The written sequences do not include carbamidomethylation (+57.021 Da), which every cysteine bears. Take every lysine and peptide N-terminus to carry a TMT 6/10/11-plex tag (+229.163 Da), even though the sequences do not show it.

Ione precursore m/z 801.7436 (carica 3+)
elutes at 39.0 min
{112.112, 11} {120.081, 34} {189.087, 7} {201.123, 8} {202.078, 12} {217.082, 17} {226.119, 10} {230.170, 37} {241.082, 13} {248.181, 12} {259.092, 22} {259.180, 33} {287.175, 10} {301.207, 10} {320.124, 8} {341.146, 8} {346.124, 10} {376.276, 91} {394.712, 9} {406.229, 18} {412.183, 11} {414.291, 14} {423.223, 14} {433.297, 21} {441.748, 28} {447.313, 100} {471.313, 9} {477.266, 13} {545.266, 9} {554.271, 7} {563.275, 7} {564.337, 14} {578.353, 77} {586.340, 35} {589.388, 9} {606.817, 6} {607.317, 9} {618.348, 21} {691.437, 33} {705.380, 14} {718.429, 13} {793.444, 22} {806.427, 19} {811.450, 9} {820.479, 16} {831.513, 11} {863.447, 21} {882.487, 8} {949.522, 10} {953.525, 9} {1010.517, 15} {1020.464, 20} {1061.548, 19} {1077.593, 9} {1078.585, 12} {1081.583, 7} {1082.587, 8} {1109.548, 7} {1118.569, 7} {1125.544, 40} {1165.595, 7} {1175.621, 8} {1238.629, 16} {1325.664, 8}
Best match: AIGM[+15.9949]STGFDLSEEELMAK (prob. 99%)
PTMs: oxidation on M4
Molecular formula: C98[13C]8H173N21[15N]2O35S2
Monoisotopic mass: 2402.2115 Da
Precursor error: -1.0 ppm
Intensity explained: 61%
Protein: VWA domain-containing protein (EU348_11680, A0A411DND8)
Peptide ends: one end was not made by the enzyme
Matched peaks: {"Imm-F": 120.08, "int. ST": 189.09, "int. LS": 201.12, "int. SE": 217.08, "intact tag": 230.17, "int. EE-H2O": 241.08, "int. EE": 259.09, "b(1)": 301.21, "int. GFD": 320.12, "int. SEE": 346.12, "y(1)": 376.28, "b(2)": 414.29, "y(2)": 447.31, "b(3)": 471.31, "y(3)": 578.35, "b(4)": 618.35, "y(4)": 691.44, "b(5)": 705.38, "b(6)": 806.43, "y(5)": 820.48, "b(7)": 863.45, "y(6)": 949.52, "b(8)": 1010.52, "y(7)-NH3": 1061.55, "b(9)": 1125.54, "y(8)": 1165.60, "b(10)": 1238.63, "b(11)": 1325.66}

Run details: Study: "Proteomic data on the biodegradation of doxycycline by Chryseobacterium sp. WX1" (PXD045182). Origin (species): Chryseobacterium sp. P567. Sample details: strain: WX1; material: cells; time: 24 h; medium: doxycycline degradation medium. For digestion, trypsin was used. The measurements used Orbitrap Exploris 480 as the mass spectrometer and HCD for fragmentation.